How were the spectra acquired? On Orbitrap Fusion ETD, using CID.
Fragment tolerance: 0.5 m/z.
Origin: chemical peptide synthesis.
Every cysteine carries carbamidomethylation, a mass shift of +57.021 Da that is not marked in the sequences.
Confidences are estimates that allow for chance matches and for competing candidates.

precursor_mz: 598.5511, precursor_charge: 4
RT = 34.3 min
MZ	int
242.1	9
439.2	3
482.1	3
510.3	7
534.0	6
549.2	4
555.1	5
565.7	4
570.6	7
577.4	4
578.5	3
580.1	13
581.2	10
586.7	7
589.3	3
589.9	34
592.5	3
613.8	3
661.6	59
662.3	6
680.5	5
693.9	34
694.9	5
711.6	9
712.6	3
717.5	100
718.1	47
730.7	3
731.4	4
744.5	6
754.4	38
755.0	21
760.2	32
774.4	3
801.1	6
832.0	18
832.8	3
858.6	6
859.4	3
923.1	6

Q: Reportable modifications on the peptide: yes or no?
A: Modifications to report: none.

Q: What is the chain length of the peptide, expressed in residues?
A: Residue count: 19.

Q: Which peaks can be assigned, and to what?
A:
242.1  b2
613.8  y9 2+
661.6  y15 3+
693.9  y10 2+ or y16 3+
711.6  b12 2+ or y17-H2O 3+
717.5  y17 3+
744.5  y11 2+
760.2  y18 3+
801.1  y12 2+
858.6  y13 2+
923.1  y14 2+

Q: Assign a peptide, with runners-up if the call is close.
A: IQAPHEDLTCCPQRFLHLR
Match probability: 0.99

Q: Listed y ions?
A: y9, y11, y12, y13, y14, y15, y17 and y18.

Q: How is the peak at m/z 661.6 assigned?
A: m/z 661.6 is identified as y15 3+, representing the last 15 residues (HEDLTCCPQRFLHLR), charge 3+.